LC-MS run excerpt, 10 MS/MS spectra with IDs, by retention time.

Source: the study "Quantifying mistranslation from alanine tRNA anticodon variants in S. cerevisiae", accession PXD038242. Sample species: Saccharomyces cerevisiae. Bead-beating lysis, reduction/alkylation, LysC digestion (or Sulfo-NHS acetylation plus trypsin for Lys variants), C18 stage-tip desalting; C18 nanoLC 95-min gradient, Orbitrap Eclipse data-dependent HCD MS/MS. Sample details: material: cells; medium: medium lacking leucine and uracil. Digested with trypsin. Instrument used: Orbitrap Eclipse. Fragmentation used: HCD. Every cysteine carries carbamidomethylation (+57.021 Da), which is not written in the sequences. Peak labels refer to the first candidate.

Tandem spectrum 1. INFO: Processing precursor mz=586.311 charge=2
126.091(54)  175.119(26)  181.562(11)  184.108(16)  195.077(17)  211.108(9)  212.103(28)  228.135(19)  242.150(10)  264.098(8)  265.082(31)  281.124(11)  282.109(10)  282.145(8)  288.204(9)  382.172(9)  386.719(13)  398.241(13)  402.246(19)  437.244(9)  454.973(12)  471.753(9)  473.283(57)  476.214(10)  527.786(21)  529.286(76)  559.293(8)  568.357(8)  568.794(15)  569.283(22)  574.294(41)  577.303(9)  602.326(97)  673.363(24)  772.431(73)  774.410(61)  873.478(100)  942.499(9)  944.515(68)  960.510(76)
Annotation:
175.119 → y(1)
288.204 → y(2)
402.246 → y(3)
473.283 → y(4)
602.326 → y(5)
772.431 → y(6)
386.719 → y(6)²⁺
873.478 → y(7)
437.244 → y(7)²⁺
960.510 → y(8)
529.286 → y(9)²⁺
212.103 → b(2)
942.499 → y(8)-H2O
471.753 → y(8)-H2O²⁺
195.077 → b(2)-NH3
281.124 → b(3)-H2O
282.109 → b(3)-NH3
382.172 → b(4)-H2O
184.108 → a(2)
577.303 → prec-H2O²⁺
228.135 → internal NI
126.091 → imm. K(ac)-NH3
Top candidate: NPSTK[Acetyl]EANIR
Est. probability: 99%
Modifications: acetylation on K5
Observed mass: 1170.607 Da

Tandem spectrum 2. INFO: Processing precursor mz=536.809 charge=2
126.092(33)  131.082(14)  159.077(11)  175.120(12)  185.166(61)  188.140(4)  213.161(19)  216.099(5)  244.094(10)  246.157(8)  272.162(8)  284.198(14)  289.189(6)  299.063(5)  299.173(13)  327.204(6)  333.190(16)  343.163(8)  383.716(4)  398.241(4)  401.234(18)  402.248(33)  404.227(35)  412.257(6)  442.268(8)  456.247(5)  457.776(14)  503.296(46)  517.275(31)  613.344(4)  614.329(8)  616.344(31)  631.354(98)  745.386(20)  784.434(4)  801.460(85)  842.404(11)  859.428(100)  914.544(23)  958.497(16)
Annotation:
175.120 → y(1)
246.157 → y(2)
333.190 → y(3)
404.227 → y(4)
503.296 → y(5)
631.354 → y(6)
801.460 → y(7)
401.234 → y(7)²⁺
914.544 → y(8)
457.776 → y(8)²⁺
159.077 → b(2)
272.162 → b(3)
442.268 → b(4)
613.344 → y(6)-H2O
614.329 → y(6)-NH3
784.434 → y(7)-NH3
131.082 → a(2)
284.198 → internal IK[Acetyl]
299.173 → internal K[Acetyl]Q
398.241 → internal K[Acetyl]QV
412.257 → internal IK[Acetyl]Q
126.092 → imm. K(ac)-NH3
Top candidate: SAIK[Acetyl]QVASAR
Est. probability: 99%
Modifications: acetylation on K4
Observed mass: 1071.603 Da

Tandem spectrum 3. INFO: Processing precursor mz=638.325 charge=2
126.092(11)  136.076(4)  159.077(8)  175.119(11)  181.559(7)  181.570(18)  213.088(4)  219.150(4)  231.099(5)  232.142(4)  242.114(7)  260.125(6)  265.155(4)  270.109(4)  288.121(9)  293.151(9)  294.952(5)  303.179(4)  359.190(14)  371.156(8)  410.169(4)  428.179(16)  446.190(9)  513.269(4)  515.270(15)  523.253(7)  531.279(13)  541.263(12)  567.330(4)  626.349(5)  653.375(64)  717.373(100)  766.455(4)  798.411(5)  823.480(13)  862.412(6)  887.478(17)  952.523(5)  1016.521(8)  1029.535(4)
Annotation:
175.119 → y(1)
232.142 → y(2)
303.179 → y(3)
717.373 → y(6)
359.190 → y(6)²⁺
887.478 → y(8)
1016.521 → y(9)
159.077 → b(2)
260.125 → b(3)
446.190 → b(5)
653.375 → y(6)-CH4SO
766.455 → y(7)-CH4SO
823.480 → y(8)-CH4SO
952.523 → y(9)-CH4SO
242.114 → b(3)-H2O
371.156 → b(4)-H2O
428.179 → b(5)-H2O
541.263 → b(6)-H2O
213.088 → internal TE-H2O
231.099 → internal TE
270.109 → internal GTE-H2O
288.121 → internal GTE
126.092 → imm. K(ac)-NH3
Top candidate: TGTEGIPM[Oxidation]K[Acetyl]AGR
Est. probability: 99%
Modifications: oxidation on M8 and acetylation on K9
Observed mass: 1274.635 Da

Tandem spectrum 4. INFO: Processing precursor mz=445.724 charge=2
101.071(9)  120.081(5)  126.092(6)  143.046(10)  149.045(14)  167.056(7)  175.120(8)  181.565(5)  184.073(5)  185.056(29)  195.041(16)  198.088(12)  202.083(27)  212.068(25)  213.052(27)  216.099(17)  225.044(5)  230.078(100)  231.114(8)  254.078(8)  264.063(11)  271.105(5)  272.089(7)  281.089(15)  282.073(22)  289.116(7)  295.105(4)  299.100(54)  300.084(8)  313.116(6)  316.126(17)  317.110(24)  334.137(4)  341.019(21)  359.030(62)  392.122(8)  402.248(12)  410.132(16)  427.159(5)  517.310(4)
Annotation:
175.120 → y(1)
517.310 → y(4)
427.159 → b(4)-H2O
231.114 → a(2)
101.071 → imm. Q
120.081 → imm. F
126.092 → imm. K(ac)-NH3
Top candidate: [Gln->pyro-Glu]-QFDATK[Acetyl]R
Est. probability: 90%
Modifications: cyclisation to pyroglutamate on the N-terminus and acetylation on K6
Observed mass: 889.433 Da

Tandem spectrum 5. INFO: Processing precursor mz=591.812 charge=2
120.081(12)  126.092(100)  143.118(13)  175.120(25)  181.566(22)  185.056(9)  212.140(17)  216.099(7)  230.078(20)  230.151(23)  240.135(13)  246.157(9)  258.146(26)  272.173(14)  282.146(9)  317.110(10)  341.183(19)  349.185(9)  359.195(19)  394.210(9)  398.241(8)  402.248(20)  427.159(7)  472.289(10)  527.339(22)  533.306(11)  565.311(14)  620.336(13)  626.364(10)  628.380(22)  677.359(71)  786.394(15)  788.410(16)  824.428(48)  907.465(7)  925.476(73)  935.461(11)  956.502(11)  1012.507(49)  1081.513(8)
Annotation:
175.120 → y(1)
349.185 → y(3)
533.306 → y(5)
620.336 → y(6)
677.359 → y(7)
824.428 → y(8)
925.476 → y(9)
1012.507 → y(10)
258.146 → b(2)
359.195 → b(3)
282.146 → b(5)²⁺
907.465 → y(9)-H2O
240.135 → b(2)-H2O
341.183 → b(3)-H2O
143.118 → a(1)
230.151 → a(2)
216.099 → internal GSA
120.081 → imm. F
126.092 → imm. K(ac)-NH3
Top candidate: K[Acetyl]STFGSALSSR
Est. probability: 98%
Modifications: acetylation on K1
Observed mass: 1181.609 Da

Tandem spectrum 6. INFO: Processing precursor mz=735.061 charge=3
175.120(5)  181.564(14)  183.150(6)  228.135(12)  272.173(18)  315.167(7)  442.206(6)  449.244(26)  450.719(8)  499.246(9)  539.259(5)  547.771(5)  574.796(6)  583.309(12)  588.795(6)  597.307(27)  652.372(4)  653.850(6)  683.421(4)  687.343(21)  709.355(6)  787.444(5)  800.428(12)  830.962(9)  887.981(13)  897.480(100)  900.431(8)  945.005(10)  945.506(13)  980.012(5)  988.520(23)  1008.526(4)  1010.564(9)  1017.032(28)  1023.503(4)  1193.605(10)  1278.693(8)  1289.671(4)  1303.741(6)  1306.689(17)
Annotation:
175.120 → y(1)
272.173 → y(2)
687.343 → y(6)
800.428 → y(7)
897.480 → y(8)
449.244 → y(8)²⁺
1010.564 → y(9)
1303.741 → y(12)
652.372 → y(12)²⁺
787.444 → y(14)²⁺
830.962 → y(15)²⁺
887.981 → y(16)²⁺
945.005 → y(17)²⁺
988.520 → y(18)²⁺
1017.032 → y(19)²⁺
228.135 → b(2)
315.167 → b(3)
900.431 → b(8)
450.719 → b(8)²⁺
499.246 → b(9)²⁺
547.771 → b(10)²⁺
1193.605 → b(11)
597.307 → b(11)²⁺
1306.689 → b(12)
653.850 → b(12)²⁺
980.012 → y(18)-NH3²⁺
1008.526 → y(19)-NH3²⁺
442.206 → b(8)-NH3²⁺
539.259 → b(10)-NH3²⁺
588.795 → b(11)-NH3²⁺
1289.671 → b(12)-NH3
1278.693 → a(12)
945.506 → y(17)²⁺ M+1
Top candidate: K[Acetyl]GSNNSNRPPVIPLGTQEPR
Est. probability: 95%
Modifications: acetylation on K1
Observed mass: 2202.161 Da

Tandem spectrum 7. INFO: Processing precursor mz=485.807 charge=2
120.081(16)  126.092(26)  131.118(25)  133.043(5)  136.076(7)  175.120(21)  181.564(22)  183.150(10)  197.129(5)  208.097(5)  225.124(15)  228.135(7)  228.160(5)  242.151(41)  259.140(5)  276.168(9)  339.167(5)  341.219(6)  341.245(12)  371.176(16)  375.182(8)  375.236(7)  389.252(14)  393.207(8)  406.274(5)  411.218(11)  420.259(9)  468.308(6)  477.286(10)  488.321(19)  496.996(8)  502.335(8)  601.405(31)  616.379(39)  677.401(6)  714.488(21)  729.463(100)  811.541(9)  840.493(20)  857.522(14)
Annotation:
175.120 → y(1)
276.168 → y(2)
389.252 → y(3)
502.335 → y(4)
616.379 → y(5)
729.463 → y(6)
857.522 → y(7)
242.151 → b(2)
259.140 → y(2)-NH3
840.493 → y(7)-NH3
420.259 → y(7)-H2O²⁺
225.124 → b(2)-NH3
228.135 → internal LN
341.219 → internal LNI
Top candidate: LQLNILTR
Est. probability: 99%
Modifications: none
Observed mass: 969.599 Da

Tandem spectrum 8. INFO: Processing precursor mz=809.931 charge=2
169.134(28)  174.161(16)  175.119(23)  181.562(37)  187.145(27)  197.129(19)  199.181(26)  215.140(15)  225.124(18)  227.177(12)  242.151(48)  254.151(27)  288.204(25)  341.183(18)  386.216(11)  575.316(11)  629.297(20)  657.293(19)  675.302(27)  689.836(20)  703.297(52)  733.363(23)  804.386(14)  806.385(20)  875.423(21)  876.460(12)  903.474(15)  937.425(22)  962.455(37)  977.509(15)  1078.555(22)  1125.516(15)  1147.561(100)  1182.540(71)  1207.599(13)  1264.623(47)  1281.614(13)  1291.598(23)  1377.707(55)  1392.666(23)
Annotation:
175.119 → y(1)
575.316 → y(5)
876.460 → y(7)
977.509 → y(8)
1078.555 → y(9)
1207.599 → y(10)
1264.623 → y(11)
1377.707 → y(12)
242.151 → b(2)
225.124 → b(2)-NH3
Top candidate: IQLGETTMK[Acetyl]SALER
Est. probability: 99%
Modifications: acetylation on K9
Observed mass: 1617.847 Da

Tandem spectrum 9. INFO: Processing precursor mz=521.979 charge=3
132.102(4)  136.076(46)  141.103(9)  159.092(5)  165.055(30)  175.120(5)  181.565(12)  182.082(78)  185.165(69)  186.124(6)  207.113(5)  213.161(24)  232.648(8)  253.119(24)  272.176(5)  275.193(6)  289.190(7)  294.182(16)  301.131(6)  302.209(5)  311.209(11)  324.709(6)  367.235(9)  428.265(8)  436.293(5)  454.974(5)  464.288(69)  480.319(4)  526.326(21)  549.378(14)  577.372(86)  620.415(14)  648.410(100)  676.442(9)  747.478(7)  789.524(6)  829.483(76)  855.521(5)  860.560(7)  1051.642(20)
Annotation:
175.120 → y(1)
855.521 → y(6)
428.265 → y(6)²⁺
1051.642 → y(8)
526.326 → y(8)²⁺
272.176 → a(2)
159.092 → imm. W
Top candidate: IWNVPVHK[Acetyl]FLLR
Est. probability: 90%
Modifications: acetylation on K8
Observed mass: 1562.915 Da

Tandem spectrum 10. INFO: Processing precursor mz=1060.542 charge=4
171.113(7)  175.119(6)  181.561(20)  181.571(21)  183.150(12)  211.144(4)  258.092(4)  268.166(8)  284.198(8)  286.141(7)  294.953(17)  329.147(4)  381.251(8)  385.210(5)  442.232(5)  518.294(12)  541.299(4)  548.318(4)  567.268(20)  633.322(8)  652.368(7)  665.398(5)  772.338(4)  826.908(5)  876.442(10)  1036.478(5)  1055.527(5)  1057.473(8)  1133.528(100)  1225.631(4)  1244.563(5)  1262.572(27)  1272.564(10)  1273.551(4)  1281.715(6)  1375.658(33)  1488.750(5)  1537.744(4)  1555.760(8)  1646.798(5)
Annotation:
175.119 → y(1)
518.294 → y(4)
633.322 → y(5)
876.442 → y(8)
1036.478 → y(9)
1133.528 → y(10)
567.268 → y(10)²⁺
1262.572 → y(11)
1375.658 → y(12)
1488.750 → y(13)
1646.798 → y(15)
171.113 → b(2)
284.198 → b(3)
381.251 → b(4)
1055.527 → b(10)
1225.631 → b(11)
1555.760 → b(14)
826.908 → b(15)²⁺
1244.563 → y(11)-H2O
1537.744 → b(14)-H2O
183.150 → internal LP-CO
211.144 → internal LP
258.092 → internal PC
268.166 → internal PIG
286.141 → internal DK[Acetyl]
385.210 → internal VAVD
Top candidate: AVLPISEETDK[Acetyl]DTNPIGVAVDVVTSGTILEPCSGVDTIER
Est. probability: 90%
Modifications: acetylation on K11
Observed mass: 4238.139 Da